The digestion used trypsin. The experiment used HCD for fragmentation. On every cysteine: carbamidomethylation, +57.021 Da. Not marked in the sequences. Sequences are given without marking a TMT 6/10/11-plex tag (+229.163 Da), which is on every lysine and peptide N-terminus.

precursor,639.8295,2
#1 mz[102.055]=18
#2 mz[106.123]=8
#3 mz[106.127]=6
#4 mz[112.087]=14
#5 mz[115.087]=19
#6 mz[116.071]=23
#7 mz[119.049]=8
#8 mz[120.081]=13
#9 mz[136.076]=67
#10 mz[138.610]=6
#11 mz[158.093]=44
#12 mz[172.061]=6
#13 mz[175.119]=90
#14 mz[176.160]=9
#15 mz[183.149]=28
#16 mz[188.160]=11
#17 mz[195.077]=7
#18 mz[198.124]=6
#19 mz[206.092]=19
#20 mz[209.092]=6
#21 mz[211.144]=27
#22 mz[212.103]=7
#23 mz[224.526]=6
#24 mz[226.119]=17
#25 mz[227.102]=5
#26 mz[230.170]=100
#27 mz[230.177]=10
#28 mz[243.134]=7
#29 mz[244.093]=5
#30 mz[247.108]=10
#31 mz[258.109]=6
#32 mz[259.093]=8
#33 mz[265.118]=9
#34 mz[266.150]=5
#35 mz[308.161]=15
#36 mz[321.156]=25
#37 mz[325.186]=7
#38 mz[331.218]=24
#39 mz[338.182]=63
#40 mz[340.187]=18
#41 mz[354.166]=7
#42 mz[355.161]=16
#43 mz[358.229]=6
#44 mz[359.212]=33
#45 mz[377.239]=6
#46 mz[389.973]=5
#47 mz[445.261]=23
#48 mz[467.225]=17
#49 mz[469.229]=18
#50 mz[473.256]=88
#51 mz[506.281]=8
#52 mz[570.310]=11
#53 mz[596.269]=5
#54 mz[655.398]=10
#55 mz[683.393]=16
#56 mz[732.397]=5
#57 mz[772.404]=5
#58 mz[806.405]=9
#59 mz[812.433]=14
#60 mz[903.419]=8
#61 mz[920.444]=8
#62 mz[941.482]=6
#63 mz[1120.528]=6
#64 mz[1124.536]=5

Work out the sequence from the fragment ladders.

The precursor's neutral mass is 1277.644 Da, given m/z 639.8295 and charge 2+.

Reading the y ions from the C-terminus, with water plus a proton (19.018) as the start:
y1 175.119: +156.101 = R
y2 338.182: +163.063 = Y
y3 467.225: +129.043 = E
y4 596.269: +129.044 = E
y6 806.405: +210.136 = perhaps L/I + P (order unknown)
y7 920.444: +114.039 = N
From the final y ion to the full peptide (MH+): 358.21 = E with the terminal +229.16

b series from the N-terminal end, starting value H+ (1.007):
b1 359.212: +358.205 = E with the terminal +229.16
b2 473.256: +114.044 = N
b3 570.310: +97.054 = P
b4 683.393: +113.083 = L/I
b5 812.433: +129.040 = E
b6 941.482: +129.049 = E
Step from the last b ion to MH+ less water: 319.16 = perhaps R + Y (order unknown)

Result: ENPLEEYR, 1277.645 Da (calculated). The masses do not tell L from I, so that choice is not read from the ladders.

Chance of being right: 99%
What each peak is:
102.055: imm(E)
112.087: imm(R-NH3)
136.076: imm(Y)
158.093: y1-NH3
175.119: y1
183.149: int(PL-CO)
211.144: int(PL)
212.103: int(NP)
230.170: tag ion
243.134: int(LE)
259.093: int(EE)
321.156: y2-NH3
325.186: int(NPL)
331.218: a1
338.182: y2
340.187: int(PLE)
359.212: b1
445.261: a2
467.225: y3
469.229: int(PLEE)
473.256: b2
570.310: b3
596.269: y4
655.398: a4
683.393: b4
806.405: y6
812.433: b5
903.419: y7-NH3
920.444: y7
941.482: b6